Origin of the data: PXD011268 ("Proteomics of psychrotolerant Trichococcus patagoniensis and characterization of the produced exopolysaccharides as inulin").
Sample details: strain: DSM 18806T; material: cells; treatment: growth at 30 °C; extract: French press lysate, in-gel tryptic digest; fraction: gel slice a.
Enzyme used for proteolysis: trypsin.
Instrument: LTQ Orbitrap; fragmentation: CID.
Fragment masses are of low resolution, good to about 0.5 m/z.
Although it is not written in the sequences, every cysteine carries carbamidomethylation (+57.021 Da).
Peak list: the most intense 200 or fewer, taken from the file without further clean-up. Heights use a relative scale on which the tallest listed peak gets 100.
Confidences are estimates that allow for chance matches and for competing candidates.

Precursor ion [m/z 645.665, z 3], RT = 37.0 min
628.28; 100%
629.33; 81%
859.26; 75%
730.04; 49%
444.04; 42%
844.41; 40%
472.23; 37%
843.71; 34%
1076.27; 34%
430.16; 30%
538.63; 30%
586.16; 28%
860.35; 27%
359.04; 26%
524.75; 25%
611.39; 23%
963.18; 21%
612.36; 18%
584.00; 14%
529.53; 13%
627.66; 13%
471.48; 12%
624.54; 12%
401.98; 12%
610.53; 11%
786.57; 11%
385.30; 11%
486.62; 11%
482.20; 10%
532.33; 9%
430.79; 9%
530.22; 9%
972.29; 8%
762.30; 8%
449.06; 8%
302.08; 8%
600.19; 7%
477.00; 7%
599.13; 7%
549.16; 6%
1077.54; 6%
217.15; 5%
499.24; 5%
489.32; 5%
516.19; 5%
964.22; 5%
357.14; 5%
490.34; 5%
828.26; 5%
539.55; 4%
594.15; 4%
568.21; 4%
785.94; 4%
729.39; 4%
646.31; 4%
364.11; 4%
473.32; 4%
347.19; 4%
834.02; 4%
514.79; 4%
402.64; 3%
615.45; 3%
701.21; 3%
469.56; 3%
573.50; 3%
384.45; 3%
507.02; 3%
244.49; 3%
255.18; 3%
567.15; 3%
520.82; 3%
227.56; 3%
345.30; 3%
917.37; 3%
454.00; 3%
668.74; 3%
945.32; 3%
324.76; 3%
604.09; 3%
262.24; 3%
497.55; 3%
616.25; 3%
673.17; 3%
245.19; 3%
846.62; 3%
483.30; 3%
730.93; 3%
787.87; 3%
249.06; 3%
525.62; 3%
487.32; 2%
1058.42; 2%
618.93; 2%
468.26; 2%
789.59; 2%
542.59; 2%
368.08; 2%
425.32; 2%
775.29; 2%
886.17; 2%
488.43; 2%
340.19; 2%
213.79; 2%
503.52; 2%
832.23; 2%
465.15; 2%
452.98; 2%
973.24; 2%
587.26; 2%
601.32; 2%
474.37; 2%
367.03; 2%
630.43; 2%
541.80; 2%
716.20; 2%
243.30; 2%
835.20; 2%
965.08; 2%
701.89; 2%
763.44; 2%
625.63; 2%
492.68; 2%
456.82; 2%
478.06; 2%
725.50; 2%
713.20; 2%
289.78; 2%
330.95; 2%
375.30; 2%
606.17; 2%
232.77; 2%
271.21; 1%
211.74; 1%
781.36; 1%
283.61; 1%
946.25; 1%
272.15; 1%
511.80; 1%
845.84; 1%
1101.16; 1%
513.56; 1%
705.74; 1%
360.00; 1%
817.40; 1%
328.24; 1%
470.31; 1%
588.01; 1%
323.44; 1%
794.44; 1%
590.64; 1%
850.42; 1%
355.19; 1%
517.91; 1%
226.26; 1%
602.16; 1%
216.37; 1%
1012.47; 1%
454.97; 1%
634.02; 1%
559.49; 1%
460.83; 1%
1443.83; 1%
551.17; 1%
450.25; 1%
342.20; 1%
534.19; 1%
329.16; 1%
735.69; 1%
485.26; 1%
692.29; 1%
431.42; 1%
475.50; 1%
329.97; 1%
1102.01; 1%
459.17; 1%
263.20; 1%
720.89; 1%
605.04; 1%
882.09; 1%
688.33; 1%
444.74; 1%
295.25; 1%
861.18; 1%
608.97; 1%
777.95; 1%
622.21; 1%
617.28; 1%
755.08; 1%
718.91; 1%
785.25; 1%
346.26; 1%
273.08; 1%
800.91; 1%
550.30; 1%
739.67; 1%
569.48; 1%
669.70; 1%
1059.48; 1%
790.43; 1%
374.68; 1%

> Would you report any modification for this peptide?
Yes; oxidation on M2.

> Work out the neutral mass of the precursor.
Result 1933.973 Da; calc: (m/z − 1.00728) × 3.

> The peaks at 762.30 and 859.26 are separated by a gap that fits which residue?
The step is 96.96; proline (P) has residue mass 97.05 and matches it.

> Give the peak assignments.
| m/z | ion |
|---|---|
| 249.06 | b2 |
| 357.14 | y3 |
| 430.16 | y7^2 |
| 477.00 | b4 |
| 478.06 | b4+i |
| 482.20 | b9^2 |
| 486.62 | y8^2 |
| 524.75 | y14^3 |
| 529.53 | b10-18^2 |
| 538.63 | b10^2 |
| 599.13 | y5 |
| 668.74 | b12^2 |
| 701.21 | y12^2 |
| 730.04 | y13^2 |
| 762.30 | y6 |
| 763.44 | y6+i |
| 786.57 | y14^2 |
| 844.41 | y15^2 |
| 859.26 | y7 |
| 860.35 | y7+i |
| 917.37 | y16^2 |
| 963.18 | b9 |
| 964.22 | b9+i |
| 972.29 | y8 |
| 973.24 | y8+i |
| 1076.27 | b10 |

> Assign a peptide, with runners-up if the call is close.
TM(ox)DIGGDKELPYLELPK (secure)

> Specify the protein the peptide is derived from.
Phosphoenolpyruvate-protein phosphotransferase (C8U37_10192, A0A2T5IR09), residues 335 to 351.

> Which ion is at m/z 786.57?
m/z 786.57 is due to y14^2, that is, the last 14 residues (IGGDKELPYLELPK), charge 2+.